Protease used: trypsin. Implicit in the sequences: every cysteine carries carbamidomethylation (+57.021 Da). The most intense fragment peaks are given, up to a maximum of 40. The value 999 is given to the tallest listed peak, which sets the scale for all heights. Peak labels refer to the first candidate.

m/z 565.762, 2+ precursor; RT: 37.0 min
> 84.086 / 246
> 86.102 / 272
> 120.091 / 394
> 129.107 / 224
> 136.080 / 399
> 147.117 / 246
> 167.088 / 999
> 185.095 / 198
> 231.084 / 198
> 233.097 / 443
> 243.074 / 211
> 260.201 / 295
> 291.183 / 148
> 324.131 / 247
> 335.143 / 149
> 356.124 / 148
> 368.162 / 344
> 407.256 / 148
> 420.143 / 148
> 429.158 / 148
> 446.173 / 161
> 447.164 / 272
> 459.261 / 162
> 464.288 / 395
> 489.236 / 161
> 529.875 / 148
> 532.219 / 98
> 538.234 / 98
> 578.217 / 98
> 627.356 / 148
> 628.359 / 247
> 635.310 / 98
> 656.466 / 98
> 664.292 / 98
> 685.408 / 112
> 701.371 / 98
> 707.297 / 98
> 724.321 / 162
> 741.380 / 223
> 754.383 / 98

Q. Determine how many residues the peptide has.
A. 9 residues in total.

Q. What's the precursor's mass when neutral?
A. Taking the proton mass 1.00728 off the m/z and then multiplying by 2 gives 1129.509 Da.

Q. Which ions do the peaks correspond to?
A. 147.117 -> y1; 233.097 -> a2; 243.074 -> b2-H2O; 260.201 -> y2; 368.162 -> internal YGF; 407.256 -> y3; 464.288 -> y4; 627.356 -> y5; 741.380 -> y6

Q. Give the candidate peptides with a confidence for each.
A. EMENYGFLK
Reliability: very high

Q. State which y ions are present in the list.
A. y1, y2, y3, y4, y5 and y6.

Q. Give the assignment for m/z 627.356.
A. Ion: y5. m/z: 627.356. Corresponds to the last 5 residues (YGFLK), charge 1+.

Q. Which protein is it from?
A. DNA repair protein RadA (radA, P56148, Helicobacter pylori), residues 412 to 420.

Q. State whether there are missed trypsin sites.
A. No missed cleavages.